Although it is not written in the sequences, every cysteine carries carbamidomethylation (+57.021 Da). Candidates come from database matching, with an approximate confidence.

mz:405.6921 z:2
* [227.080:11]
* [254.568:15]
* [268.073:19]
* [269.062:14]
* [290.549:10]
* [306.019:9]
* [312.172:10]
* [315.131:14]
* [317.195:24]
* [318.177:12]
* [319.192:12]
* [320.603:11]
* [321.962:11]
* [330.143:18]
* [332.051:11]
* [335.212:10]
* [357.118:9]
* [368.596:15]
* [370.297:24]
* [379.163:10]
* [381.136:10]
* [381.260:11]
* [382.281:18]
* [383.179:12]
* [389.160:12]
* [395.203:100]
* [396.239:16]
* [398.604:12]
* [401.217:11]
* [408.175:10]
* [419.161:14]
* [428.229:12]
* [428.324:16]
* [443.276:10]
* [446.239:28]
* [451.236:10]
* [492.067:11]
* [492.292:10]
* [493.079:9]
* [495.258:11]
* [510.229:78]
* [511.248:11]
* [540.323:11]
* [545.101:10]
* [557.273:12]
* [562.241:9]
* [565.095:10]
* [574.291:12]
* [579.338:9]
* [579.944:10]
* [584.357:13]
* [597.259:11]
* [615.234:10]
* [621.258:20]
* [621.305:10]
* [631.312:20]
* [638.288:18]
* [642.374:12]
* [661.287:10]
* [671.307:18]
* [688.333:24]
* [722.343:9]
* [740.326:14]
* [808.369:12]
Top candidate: ATQDGYR
Est. probability: 98%
Chemical formula: C33H51N11O13
Monoisotopic mass: 809.3668 Da
Intensity explained: 22%
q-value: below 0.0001
Protein: ATP synthase protein I (CCNA_00374, A0A0H3C5Q8)
Position in protein: 39-45
Neutral mass: 809.370 Da
Peak assignments:
y3	395.203
y4	510.229
y5	638.288
y5-NH3	621.258

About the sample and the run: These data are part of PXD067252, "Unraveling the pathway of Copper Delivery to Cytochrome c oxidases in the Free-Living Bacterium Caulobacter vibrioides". Biological source: Caulobacter vibrioides NA1000. Conditions of this sample: strain: NA1000; material: whole cells. For digestion, trypsin was used. The mass spectrometer was timsTOF Pro.